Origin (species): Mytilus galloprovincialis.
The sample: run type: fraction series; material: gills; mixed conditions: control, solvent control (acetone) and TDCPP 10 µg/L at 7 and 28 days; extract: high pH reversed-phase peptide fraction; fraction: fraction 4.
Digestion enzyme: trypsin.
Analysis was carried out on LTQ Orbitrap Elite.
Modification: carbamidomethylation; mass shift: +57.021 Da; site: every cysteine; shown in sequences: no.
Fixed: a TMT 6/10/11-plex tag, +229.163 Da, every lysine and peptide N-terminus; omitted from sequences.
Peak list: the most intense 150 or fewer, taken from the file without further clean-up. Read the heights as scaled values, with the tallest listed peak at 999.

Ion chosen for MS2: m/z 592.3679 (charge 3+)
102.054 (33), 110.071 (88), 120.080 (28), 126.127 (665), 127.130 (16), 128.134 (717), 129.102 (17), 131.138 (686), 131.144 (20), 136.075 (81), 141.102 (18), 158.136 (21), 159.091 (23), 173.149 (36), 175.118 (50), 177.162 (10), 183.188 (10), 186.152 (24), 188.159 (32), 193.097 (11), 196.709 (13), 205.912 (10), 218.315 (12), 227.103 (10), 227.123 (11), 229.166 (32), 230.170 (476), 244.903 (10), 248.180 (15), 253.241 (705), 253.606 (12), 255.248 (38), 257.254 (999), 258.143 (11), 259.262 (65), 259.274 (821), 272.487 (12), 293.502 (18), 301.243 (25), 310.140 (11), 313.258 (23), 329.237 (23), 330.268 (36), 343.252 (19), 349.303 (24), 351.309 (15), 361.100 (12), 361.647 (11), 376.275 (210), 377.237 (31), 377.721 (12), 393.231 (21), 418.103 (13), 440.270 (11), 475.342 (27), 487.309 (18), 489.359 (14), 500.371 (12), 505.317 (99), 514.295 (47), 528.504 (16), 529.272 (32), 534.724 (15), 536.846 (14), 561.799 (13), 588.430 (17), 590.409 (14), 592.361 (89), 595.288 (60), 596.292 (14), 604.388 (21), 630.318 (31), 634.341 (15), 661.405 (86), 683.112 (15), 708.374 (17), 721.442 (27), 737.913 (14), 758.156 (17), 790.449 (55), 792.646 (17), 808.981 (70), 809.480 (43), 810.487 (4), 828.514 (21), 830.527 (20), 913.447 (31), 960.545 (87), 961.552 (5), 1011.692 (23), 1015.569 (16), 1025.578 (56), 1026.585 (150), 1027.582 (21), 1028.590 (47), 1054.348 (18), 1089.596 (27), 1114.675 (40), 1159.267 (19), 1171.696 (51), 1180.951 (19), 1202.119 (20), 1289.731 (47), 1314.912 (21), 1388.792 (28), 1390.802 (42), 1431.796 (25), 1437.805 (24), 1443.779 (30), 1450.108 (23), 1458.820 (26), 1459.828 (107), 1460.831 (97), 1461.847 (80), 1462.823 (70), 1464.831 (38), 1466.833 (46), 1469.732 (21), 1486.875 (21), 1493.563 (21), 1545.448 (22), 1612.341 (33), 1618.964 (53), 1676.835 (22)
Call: VKEGLEGVEK, 90%
Mods: only the fixed ones
Chemical formula: C71[13C]12H142N15[15N]3O23
Matched intensity: 38%
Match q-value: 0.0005
Measured neutral mass: 1774.082 Da
Stretches of unproven order: G4-L5
Peak assignments:
m/z 376.275: y_1 +K
m/z 505.317: y_2 +E
m/z 604.388: y_3 +V
m/z 661.405: y_4 +G
m/z 790.449: y_5 +E
m/z 960.545: y_7 +GL
m/z 1089.596: y_8 +E
m/z 329.237: b_1 +V
m/z 1114.675: b_6
m/z 1171.696: b_7 +G
m/z 487.309: y_2-H2O
m/z 301.243: a_1
m/z 102.054: Imm-E
m/z 230.170: whole tag
m/z 126.127: tag reporter
m/z 127.130: tag reporter
m/z 128.134: tag reporter
m/z 131.138: tag reporter
m/z 131.144: tag reporter
m/z 961.552: y_7 13C